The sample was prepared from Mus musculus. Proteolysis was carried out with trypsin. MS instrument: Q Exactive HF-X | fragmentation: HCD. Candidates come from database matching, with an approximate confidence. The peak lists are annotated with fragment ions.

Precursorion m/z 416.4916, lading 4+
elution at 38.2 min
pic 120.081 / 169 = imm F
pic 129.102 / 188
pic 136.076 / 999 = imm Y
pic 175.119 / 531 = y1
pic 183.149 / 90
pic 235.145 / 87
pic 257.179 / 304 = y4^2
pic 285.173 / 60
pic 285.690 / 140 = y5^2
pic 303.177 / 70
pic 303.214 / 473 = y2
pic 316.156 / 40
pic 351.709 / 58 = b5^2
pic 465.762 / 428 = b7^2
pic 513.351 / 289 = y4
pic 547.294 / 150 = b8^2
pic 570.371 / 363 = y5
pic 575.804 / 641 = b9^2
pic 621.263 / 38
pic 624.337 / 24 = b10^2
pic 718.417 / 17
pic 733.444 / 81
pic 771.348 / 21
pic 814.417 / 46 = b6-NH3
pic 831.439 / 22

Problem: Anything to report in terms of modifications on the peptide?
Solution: No modification to report.

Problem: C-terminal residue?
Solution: Arginine (R).

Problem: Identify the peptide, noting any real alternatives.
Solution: LRREFEVYGPIKR
Est. probability: 0.99

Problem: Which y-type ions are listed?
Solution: y1, y2, y4 and y5.